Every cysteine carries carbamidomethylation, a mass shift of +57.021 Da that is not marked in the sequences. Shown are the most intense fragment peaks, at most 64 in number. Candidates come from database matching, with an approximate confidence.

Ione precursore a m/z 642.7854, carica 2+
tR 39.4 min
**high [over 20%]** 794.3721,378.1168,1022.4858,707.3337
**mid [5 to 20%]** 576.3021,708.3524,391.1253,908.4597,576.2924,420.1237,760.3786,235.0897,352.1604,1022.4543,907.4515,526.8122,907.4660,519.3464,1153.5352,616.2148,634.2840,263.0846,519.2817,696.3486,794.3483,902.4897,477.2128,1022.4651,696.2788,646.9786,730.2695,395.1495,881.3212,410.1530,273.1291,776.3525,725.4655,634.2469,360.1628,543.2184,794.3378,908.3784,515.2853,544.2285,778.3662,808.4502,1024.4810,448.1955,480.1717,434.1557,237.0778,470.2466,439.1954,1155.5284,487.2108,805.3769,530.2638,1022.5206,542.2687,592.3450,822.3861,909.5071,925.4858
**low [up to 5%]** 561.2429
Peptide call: MMDISMGDAVSK [99%]
Modifications: none
Bond coverage: 8 of 11
Protein: Uncharacterized protein (NEF87_000650, A0ABY6HLI5)
Protein positions: 31-42
Precursor neutral mass: 1283.556 Da
Order not fixed by the main ion series: A9-K12
Labelled peaks: y8 794.3721 | b3 378.1168 | y10 1022.4858 | y7 707.3337 | y6 576.3021 | a2 235.0897 | y9 907.4515 | y11 1153.5352 | p-NH3^2 634.2840 | b2 263.0846 | y5 519.2817 | b8 881.3212 | y8-H2O 776.3525

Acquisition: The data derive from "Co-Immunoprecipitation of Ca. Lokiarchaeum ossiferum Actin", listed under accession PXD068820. In terms of species, the sample is from Candidatus Lokiarchaeum ossiferum. Peptides were produced with trypsin as the protease. Instrument = timsTOF HT.